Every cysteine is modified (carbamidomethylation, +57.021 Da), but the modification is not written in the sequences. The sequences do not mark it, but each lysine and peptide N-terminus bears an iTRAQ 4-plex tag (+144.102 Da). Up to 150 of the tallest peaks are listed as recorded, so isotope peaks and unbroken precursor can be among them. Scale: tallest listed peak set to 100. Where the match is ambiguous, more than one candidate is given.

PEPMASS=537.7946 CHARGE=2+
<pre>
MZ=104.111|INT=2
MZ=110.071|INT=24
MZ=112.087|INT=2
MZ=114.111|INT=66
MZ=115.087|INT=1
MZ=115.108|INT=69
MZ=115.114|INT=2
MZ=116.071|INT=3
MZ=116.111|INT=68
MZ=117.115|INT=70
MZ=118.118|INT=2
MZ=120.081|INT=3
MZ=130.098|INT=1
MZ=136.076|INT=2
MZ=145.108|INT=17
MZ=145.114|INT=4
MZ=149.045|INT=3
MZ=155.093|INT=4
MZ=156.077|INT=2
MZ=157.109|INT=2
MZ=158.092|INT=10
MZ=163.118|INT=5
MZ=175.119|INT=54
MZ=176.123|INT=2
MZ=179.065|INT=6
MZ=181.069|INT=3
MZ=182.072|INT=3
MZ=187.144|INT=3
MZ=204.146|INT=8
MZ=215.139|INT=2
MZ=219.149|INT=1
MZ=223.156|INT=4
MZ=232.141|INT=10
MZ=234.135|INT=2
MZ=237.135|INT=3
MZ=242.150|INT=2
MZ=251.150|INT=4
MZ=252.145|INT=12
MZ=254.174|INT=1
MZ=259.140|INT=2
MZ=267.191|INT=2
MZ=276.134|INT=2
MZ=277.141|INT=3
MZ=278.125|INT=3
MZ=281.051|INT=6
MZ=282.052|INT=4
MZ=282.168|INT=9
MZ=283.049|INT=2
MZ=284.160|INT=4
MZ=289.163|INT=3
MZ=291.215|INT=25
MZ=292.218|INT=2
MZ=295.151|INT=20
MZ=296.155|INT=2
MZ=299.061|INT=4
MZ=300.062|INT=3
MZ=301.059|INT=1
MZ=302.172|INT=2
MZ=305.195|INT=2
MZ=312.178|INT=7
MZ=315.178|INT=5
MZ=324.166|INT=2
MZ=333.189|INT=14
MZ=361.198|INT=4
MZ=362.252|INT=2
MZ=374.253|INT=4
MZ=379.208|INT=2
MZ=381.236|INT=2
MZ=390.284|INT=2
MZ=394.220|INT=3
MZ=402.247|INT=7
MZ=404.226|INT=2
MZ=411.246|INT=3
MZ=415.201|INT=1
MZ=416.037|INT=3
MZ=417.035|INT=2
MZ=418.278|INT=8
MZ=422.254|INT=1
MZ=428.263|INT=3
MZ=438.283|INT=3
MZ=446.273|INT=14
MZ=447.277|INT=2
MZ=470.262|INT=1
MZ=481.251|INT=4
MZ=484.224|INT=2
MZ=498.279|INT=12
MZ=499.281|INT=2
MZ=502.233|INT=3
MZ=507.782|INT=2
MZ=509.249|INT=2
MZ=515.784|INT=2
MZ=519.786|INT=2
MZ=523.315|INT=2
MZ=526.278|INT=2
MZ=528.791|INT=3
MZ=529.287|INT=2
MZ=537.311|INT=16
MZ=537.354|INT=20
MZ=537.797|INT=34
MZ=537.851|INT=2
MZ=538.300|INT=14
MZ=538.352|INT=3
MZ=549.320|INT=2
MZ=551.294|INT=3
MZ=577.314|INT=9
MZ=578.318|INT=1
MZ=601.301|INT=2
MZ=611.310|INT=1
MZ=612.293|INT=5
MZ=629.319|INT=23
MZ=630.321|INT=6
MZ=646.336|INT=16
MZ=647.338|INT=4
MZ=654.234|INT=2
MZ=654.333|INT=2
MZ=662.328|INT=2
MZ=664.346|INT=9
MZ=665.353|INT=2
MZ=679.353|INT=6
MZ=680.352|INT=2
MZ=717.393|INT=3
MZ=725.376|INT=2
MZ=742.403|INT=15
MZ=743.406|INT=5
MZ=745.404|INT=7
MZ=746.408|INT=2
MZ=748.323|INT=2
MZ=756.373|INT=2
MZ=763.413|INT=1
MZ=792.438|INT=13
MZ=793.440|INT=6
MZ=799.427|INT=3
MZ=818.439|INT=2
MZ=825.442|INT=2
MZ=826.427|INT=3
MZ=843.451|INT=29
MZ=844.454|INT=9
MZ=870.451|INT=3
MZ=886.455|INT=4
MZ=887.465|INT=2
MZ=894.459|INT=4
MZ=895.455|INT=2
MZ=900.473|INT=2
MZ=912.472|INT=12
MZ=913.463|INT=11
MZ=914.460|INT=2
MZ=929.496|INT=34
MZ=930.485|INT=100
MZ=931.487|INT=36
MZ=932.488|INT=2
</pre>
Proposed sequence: STIMSVHR
Confidence: near certain, 99%
Elemental formula: C42[13C]3H79N14[15N]O13S
Theoretical neutral mass: 1073.5773 Da
Mass error: -2.5 ppm
Intensity explained: 59%
Bond coverage: 7 of 7
From protein: ATP synthase peripheral stalk subunit OSCP, mitochondrial (Atp5po, Q9DB20)
Precursor neutral mass: 1073.575 Da
Specificity: one end was not made by the enzyme
Order not shown by the fragments: none
Fragment matches:
175.119: y1
312.178: y2
411.246: y3
498.279: y4
629.319: y5
742.403: y6
843.451: y7
232.141: b1
333.189: b2
446.273: b3
577.314: b4
664.346: b5
763.413: b6
900.473: b7
157.109: y1-H2O
158.092: y1-NH3
295.151: y2-NH3
394.220: y3-NH3
481.251: y4-NH3
611.310: y5-H2O
612.293: y5-NH3
725.376: y6-NH3
825.442: y7-H2O
826.427: y7-NH3
315.178: b2-H2O
428.263: b3-H2O
646.336: b5-H2O
745.404: b6-H2O
204.146: a1
305.195: a2
418.278: a3
549.320: a4
528.791: precursor-H2O²⁺
537.797: precursor²⁺
187.144: internal-TI-CO
215.139: internal-TI
237.135: internal-VH
324.166: internal-SVH
110.071: imm(H)
112.087: imm(R-NH3)
145.108: cleaved tag
114.111: reporter
115.108: reporter
115.114: reporter
116.111: reporter
117.115: reporter
118.118: reporter M+1
176.123: y1 M+1
296.155: y2-NH3 M+1
447.277: b3 M+1
499.281: y4 M+1
538.300: precursor²⁺ M+1
578.318: b4 M+1
630.321: y5 M+1
647.338: b5-H2O M+1
665.353: b5 M+1
743.406: y6 M+1
746.408: b6-H2O M+1
844.454: y7 M+1

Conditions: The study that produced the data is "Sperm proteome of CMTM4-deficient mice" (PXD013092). Organism(s): Mus musculus. Recorded for this sample: material: sperm; itraq mix: Cmtm4 knockout and wild type. The digesting enzyme was trypsin. Mass spectrometer used: Q Exactive.